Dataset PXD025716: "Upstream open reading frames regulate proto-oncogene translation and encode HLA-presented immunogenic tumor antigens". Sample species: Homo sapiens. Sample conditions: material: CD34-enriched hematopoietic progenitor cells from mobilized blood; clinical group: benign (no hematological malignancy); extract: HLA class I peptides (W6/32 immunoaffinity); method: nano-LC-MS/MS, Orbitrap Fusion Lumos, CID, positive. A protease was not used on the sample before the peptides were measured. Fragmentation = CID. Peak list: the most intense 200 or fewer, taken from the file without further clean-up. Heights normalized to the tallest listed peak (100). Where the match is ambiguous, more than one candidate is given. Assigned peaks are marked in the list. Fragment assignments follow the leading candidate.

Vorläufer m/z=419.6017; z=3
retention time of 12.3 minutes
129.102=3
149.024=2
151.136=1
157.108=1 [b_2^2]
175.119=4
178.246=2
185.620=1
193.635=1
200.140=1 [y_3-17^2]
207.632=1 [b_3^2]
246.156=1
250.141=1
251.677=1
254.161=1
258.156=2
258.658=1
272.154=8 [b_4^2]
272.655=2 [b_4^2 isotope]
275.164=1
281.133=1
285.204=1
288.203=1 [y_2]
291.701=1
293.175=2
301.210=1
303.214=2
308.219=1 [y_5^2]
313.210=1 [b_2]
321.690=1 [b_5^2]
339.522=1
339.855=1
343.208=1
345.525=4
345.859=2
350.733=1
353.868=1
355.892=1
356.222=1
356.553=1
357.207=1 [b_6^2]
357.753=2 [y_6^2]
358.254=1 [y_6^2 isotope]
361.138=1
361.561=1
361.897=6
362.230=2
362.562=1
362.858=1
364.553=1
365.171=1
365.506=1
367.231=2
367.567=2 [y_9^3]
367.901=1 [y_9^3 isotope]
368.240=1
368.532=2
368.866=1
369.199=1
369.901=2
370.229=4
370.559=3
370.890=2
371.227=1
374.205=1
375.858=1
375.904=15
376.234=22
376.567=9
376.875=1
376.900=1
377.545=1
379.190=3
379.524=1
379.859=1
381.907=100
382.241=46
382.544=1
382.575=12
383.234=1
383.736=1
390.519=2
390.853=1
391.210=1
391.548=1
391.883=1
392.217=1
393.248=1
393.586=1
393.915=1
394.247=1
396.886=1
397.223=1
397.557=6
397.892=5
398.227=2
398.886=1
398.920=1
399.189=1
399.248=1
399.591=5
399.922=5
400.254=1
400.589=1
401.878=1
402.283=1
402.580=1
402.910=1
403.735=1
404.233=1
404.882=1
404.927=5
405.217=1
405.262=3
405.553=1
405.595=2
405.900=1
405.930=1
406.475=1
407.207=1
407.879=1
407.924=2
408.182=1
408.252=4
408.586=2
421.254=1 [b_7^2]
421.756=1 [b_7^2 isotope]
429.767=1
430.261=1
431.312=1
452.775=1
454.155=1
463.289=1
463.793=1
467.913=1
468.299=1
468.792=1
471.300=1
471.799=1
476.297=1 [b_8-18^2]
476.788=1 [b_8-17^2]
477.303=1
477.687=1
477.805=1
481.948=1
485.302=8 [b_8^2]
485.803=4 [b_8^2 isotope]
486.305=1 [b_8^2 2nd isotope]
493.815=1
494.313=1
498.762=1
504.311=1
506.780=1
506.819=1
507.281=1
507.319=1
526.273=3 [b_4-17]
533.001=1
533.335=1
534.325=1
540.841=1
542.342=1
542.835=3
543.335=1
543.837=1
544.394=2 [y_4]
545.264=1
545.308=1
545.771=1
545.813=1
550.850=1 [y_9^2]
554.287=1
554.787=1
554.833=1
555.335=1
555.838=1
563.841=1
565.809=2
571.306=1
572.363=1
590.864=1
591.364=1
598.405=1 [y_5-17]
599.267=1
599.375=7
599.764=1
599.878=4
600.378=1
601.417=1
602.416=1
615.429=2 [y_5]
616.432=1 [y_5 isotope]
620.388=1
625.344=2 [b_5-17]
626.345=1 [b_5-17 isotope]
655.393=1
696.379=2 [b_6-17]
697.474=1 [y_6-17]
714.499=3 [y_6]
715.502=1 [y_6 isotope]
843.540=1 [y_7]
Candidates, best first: {"RRTEVAKKRL": "90%"}
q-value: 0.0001; Measured neutral mass: 1255.783 Da; Residues the ladder does not order: R9-L10